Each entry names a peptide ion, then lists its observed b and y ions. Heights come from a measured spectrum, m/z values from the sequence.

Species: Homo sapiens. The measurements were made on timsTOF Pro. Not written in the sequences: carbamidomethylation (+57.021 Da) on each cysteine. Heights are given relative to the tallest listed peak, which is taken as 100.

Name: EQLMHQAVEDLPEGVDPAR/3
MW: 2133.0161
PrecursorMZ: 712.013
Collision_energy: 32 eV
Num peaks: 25
343.209 100 y3
371.193 21 b3
420.714 33 y8^2
458.236 23 y4
477.256 36 y9^2
502.233 16 b4
533.753 16 b9^2
557.304 33 y5
591.266 31 b10^2
614.326 31 y6
639.292 20 b5
743.368 46 y7
767.350 26 b6
838.388 9 b7
840.421 90 y8
937.456 51 b8
938.965 17 y17^2
953.505 27 y9
1002.994 36 y18^2
1066.499 24 b9
1068.532 13 y10
1181.526 26 b10
1197.575 23 y11
1294.610 22 b11
1296.643 15 y12

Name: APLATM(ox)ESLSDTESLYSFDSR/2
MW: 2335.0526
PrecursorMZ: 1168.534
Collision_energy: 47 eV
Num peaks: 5
601.301 84 b6
730.344 100 b7
887.426 86 y7
930.460 54 b9
974.458 60 y8

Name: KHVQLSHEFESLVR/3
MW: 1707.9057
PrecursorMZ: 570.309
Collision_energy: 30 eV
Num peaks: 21
266.161 93 b2
274.187 36 y2
302.177 91 y5^2
387.271 40 y3
474.303 52 y4
493.288 34 b4
508.762 43 y8^2
603.346 58 y5
606.372 46 b5
608.820 48 y10^2
672.849 40 y11^2
693.404 92 b6
722.383 100 y12^2
750.414 65 y6
790.913 45 y13^2
830.463 54 b7
879.457 60 y7
1016.516 40 y8
1103.548 35 y9
1216.632 21 y10
1344.691 27 y11